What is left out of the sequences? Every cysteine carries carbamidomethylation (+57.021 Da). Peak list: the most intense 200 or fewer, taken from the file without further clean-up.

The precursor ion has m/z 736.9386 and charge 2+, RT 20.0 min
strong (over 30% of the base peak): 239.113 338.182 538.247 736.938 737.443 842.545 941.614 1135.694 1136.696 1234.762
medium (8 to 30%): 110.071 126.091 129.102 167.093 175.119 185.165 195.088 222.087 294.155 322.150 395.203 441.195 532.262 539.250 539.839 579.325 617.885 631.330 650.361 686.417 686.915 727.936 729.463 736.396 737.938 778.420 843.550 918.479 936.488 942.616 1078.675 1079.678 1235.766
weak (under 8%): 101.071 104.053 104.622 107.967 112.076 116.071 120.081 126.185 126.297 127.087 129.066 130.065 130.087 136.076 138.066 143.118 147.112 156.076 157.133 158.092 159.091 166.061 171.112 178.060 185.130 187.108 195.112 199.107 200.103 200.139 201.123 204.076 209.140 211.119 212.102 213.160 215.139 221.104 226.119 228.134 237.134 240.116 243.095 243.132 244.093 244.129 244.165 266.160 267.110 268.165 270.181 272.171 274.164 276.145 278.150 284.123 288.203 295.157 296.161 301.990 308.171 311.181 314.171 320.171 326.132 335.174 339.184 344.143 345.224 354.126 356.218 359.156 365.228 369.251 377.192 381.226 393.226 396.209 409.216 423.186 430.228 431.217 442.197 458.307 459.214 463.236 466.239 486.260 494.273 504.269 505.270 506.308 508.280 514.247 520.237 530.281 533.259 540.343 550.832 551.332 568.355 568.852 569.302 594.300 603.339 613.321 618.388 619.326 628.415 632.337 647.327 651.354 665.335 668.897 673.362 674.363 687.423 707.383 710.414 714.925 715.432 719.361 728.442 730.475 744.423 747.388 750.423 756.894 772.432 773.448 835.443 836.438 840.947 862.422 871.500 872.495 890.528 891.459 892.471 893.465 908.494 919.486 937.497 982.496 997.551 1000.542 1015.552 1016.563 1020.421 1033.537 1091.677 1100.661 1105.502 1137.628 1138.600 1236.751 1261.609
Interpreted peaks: 175.119 = y1 +R, 288.203 = y2 +L, 345.224 = y3 +G, 458.307 = y4 +L, 628.415 = y5 +K(ac), 729.463 = y6 +T, 842.545 = y7 +L, 941.614 = y8 +V, 1078.675 = y9 +H, 539.839 = y9^2+, 1135.694 = y10 +G, 568.355 = y10^2+, 1234.762 = y11 +V, 617.885 = y11^2+, 686.417 = y12^2+ +H, 239.113 = b2 +TH, 338.182 = b3 +V, 395.203 = b4 +G, 532.262 = b5 +H, 631.330 = b6 +V, 158.092 = y1-NH3, 221.104 = b2-H2O, 320.171 = b3-H2O, 377.192 = b4-H2O, 514.247 = b5-H2O, 613.321 = b6-H2O, 997.551 = b9-H2O, 211.119 = a2, 504.269 = a5, 603.339 = a6, 727.936 = precursor-H2O^2+, 736.938 = precursor^2+, 167.093 = internal-GH-CO, 171.112 = internal-LG, 185.165 = internal-VL-CO, 195.088 = internal-GH, 209.140 = internal-HV-CO, 213.160 = internal-VL, 215.139 = internal-LT, 237.134 = internal-HV, 294.155 = internal-HVG, 393.226 = internal-VGHV, 431.217 = internal-HVGH, 110.071 = Imm-H, 126.091 = Imm-K(ac)-NH3, 143.118 = Imm-K(ac), 240.116 = b2 isotope, 295.157 = internal-HVG isotope, 339.184 = b3 isotope, 396.209 = b4 isotope, 505.270 = a5 isotope, 540.343 = y9^2+ isotope, 568.852 = y10^2+ isotope, 618.388 = y11^2+ isotope, 632.337 = b6 isotope, 686.915 = y12^2+ isotope, 687.423 = y12^2+ 2nd isotope, 728.442 = precursor-H2O^2+ isotope, 737.443 = precursor^2+ isotope, 737.938 = precursor^2+ 2nd isotope, 843.550 = y7 isotope, 942.616 = y8 isotope, 1079.678 = y9 isotope, 1136.696 = y10 isotope, 1235.766 = y11 isotope
Assignment: THVGHVLTK(ac)LGLR
Reliability: very strong, 99%
Modified residues: acetylation on K9
Monoisotopic mass: 1471.8623 Da
Share of listed intensity explained: 64%
Bond coverage: 12 of 12
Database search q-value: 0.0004
Taxon: Streptomyces coelicolor
Precursor neutral mass: 1471.863 Da
Residues whose order the peaks leave open: none

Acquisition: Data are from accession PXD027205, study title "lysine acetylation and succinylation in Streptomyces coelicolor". The sample analysed here came from Streptomyces coelicolor. Enzyme: trypsin. The instrument in this experiment was Q Exactive HF-X; ions were fragmented by HCD.